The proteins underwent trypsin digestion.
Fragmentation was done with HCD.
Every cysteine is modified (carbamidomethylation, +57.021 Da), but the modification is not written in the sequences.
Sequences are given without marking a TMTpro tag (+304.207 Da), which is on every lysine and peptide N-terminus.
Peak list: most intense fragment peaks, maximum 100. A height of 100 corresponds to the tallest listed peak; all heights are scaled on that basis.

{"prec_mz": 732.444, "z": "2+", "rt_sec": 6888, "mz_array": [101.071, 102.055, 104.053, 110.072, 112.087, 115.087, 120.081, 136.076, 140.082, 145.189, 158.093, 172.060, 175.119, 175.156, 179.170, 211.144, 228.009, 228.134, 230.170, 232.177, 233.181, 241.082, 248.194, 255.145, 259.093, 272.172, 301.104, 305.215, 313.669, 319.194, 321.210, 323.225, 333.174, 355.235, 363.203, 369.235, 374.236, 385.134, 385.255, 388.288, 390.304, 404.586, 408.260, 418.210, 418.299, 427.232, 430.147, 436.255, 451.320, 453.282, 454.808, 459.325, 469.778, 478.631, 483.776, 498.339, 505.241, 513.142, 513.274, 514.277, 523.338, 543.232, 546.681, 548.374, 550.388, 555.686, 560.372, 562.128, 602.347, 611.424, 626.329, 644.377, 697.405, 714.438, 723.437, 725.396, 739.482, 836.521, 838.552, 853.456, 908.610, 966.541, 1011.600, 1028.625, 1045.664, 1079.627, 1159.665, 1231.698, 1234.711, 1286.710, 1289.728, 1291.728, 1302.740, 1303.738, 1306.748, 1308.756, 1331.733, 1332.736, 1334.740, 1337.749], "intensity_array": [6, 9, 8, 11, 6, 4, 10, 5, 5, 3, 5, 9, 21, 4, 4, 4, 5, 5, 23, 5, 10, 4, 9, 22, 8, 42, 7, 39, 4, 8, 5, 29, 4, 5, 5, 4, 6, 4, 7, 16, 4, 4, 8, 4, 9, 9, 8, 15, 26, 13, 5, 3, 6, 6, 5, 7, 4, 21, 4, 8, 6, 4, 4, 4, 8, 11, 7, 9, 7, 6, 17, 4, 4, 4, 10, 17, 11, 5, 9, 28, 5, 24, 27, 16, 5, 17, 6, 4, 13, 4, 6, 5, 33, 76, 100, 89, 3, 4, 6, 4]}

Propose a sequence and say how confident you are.
MW(kyn)VQLLIPR
ID confidence: probable, 90%

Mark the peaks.
y1+ (175.119), y2+ (272.172), y3+ (385.255), y4+ (498.339), y5+ (611.424), y6+ (739.482), y7+ (838.552), y8+ (1028.625), b1+ (436.255), b2+ (626.329), b3+ (725.396), b4+ (853.456), b5+ (966.541), b6+ (1079.627), y1-NH3+ (158.093), y2-NH3+ (255.145), y8-NH3+ (1011.600), a1+ (408.260), a3+ (697.405), parent-H2O++ (723.437), internal QLL (355.235), internal W(kyn)VQ (418.210), Imm-Q (101.071), Imm-M (104.053), Imm-R-NH3 (112.087), cleaved tag (305.215)

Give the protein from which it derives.
Proteasome activator complex subunit 3 (PSME3, P61289, Homo sapiens), residues 138 to 146.

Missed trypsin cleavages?
None present.

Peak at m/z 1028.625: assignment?
The signal at m/z 1028.625 corresponds to y8+, namely the last 8 residues (WVQLLIPR), charge 1+.